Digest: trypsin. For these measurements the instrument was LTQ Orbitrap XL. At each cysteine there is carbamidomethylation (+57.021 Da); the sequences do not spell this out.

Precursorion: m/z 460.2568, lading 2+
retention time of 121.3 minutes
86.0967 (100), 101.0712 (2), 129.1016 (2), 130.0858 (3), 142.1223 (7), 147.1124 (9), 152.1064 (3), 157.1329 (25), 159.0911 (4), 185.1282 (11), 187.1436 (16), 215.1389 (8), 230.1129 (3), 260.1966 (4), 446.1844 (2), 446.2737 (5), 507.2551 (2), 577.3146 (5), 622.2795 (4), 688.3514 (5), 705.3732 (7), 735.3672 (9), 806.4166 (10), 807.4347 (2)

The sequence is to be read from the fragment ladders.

The precursor ion at m/z 460.2568 carries charge 2+, so its neutral mass is 918.499 Da.

y-ion ladder, read starting at the C-terminus, from H2O plus a proton (19.018):
y1 147.1124: +128.0946 = K
y2 260.1966: +113.0842 = L/I
y3 446.2737: +186.0771 = W
y4 577.3146: +131.0409 = M
y5 705.3732: +128.0586 = Q
y6 806.4166: +101.0434 = T
Whole peptide (MH+) minus the last y ion: 113.09 = L/I

LTQMWIK, calculated mass 918.500 Da, is the peptide that was matched. Telling L from I takes more than these masses.

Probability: 99%
Explained peaks:
86.0967  imm(L/I)
101.0712  imm(Q)
129.1016  y1-H2O
130.0858  y1-NH3
147.1124  y1
159.0911  imm(W)
187.1436  a2
215.1389  b2
230.1129  int. TQ
260.1966  y2
446.1844  int. QMW
446.2737  y3
577.3146  y4
688.3514  y5-NH3
705.3732  y5
806.4166  y6